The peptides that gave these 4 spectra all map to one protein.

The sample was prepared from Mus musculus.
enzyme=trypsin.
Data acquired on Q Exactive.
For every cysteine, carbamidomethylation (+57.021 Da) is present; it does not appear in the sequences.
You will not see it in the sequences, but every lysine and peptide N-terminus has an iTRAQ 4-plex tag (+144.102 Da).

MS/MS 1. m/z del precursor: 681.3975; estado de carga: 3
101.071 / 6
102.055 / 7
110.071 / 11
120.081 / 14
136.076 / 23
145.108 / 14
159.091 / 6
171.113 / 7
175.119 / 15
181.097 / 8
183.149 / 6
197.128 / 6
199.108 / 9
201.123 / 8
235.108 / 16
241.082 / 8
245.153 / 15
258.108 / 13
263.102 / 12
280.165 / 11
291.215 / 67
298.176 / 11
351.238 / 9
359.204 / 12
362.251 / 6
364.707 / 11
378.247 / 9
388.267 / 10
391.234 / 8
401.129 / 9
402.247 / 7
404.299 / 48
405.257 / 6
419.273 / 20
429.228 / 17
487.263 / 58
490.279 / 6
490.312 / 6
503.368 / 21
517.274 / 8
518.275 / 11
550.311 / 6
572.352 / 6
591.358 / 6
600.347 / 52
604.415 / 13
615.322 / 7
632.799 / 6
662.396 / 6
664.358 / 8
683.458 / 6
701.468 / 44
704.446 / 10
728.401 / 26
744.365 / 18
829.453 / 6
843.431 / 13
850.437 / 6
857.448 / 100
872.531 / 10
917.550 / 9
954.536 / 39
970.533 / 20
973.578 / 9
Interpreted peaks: 291.215: y1 +K, 404.299: y2 +I, 503.368: y3 +V, 604.415: y4 +T, 701.468: y5 +P, 351.238: y5++, 872.531: y7 +GN, 973.578: y8 +T, 359.204: b2 +VD, 487.263: b3 +Q, 600.347: b4 +I, 728.401: b5 +Q, 857.448: b6 +E, 970.533: b7 +I, 683.458: y5-H2O, 572.352: a4, 829.453: a6, 171.113: int(PT-CO), 181.097: int(PT-H2O), 199.108: int(PT), 201.123: int(VT), 258.108: int(QE), 280.165: int(PTV-H2O), 298.176: int(PTV), 101.071: imm Q, 102.055: imm E, 145.108: cleaved tag
Putative IDs:
1) VDQIQEIVTGNPTVIK (almost certain, 99%)

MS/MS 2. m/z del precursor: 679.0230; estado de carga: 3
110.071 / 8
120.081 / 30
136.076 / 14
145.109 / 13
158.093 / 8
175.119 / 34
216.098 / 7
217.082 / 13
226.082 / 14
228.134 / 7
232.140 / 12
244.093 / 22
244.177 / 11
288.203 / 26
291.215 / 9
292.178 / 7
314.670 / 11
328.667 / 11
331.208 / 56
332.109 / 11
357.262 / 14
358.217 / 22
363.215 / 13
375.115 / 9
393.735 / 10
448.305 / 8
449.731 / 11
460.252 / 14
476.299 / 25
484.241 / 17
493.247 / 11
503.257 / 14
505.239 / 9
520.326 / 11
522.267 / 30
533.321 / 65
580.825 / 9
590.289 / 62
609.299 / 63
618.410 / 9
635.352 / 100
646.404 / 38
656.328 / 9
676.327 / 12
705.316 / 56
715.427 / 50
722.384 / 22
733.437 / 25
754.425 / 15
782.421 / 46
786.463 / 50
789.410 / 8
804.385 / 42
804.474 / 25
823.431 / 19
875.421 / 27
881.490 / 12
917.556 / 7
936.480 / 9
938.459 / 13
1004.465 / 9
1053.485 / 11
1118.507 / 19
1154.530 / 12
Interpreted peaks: 175.119: y1 +R, 232.140: y2 +G, 331.208: y3 +V, 503.257: y5 +GD, 590.289: y6 +S, 705.316: y7 +D, 804.385: y8 +V, 875.421: y9 +A, 1004.465: y10 +E, 1118.507: y11 +N, 292.178: b1 +F, 363.215: b2 +A, 476.299: b3 +L, 533.321: b4 +G, 646.404: b5 +I, 733.437: b6 +S, 804.474: b7 +A, 917.556: b8 +I, 158.093: y1-NH3, 715.427: b6-H2O, 786.463: b7-H2O, 448.305: a3, 618.410: a5, 216.098: int(NE-CO), 226.082: int(NE-H2O), 228.134: int(IN), 244.093: int(NE), 375.115: int(DSGD), 120.081: imm F, 145.109: cleaved tag
Putative IDs:
1) FALGISAINEAVDSGDVGR (almost certain, 99%)

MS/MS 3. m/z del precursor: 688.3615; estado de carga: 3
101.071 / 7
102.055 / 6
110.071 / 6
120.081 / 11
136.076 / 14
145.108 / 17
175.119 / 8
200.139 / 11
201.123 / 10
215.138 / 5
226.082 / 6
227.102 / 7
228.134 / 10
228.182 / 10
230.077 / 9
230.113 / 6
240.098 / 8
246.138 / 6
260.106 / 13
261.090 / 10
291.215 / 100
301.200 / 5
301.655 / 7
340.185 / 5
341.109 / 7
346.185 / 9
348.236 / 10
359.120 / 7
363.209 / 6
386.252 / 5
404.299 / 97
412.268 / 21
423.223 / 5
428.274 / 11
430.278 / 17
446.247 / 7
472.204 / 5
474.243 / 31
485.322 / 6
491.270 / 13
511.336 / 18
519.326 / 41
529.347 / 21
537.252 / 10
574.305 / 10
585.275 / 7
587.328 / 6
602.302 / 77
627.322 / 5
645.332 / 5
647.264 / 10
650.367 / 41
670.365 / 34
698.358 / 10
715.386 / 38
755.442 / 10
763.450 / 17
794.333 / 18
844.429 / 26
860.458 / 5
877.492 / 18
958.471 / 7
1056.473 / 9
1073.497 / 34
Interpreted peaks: 291.215: y1 +K, 404.299: y2 +I, 519.326: y3 +D, 650.367: y4 +M, 763.450: y5 +L, 877.492: y6 +N, 346.185: b2 +SN, 474.243: b3 +Q, 602.302: b4 +Q, 715.386: b5 +L, 844.429: b6 +E, 958.471: b7 +N, 1073.497: b8 +D, 585.275: b4-NH3, 698.358: b5-NH3, 1056.473: b8-NH3, 446.247: a3, 574.305: a4, 200.139: int(LN-CO), 228.134: int(LN), 230.077: int(ND), 341.109: int(END-H2O), 359.120: int(END), 472.204: int(LEND), 101.071: imm Q, 102.055: imm E, 145.108: cleaved tag
Putative IDs:
1) SNQQLENDLNLMDIK (almost certain, 99%)

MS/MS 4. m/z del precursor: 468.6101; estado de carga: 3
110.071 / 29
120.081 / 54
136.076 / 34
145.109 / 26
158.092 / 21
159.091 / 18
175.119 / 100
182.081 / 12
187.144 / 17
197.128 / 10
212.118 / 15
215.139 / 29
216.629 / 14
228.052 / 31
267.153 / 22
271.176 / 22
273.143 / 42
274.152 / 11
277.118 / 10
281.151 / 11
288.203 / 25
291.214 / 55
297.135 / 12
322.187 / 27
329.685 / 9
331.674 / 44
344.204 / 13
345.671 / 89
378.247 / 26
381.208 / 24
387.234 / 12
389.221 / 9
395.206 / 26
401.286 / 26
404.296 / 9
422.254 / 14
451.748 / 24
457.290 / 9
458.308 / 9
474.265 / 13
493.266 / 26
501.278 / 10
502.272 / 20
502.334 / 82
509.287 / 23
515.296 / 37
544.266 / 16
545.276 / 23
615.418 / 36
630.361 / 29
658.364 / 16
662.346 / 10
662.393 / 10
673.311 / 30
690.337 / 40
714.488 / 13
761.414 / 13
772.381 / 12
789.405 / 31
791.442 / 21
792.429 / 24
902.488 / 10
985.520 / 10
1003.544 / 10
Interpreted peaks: 175.119: y1 +R, 288.203: y2 +I, 401.286: y3 +L, 502.334: y4 +T, 615.418: y5 +I, 714.488: y6 +V, 216.629: b2++ +MR, 281.151: b3++ +E, 690.337: b4 +E, 345.671: b4++, 789.405: b5 +V, 395.206: b5++, 902.488: b6 +I, 451.748: b6++, 1003.544: b7 +T, 502.272: b7++, 158.092: y1-NH3, 271.176: y2-NH3, 544.266: b3-NH3, 673.311: b4-NH3, 772.381: b5-NH3, 985.520: b7-H2O, 493.266: b7-H2O++, 662.346: a4, 761.414: a5, 187.144: int(IT-CO), 197.128: int(IT-H2O), 215.139: int(IT), 145.109: cleaved tag
Putative IDs:
1) MREEVITLIR (almost certain, 99%)

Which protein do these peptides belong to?
Ras GTPase-activating-like protein IQGAP1 (Iqgap1, Q9JKF1).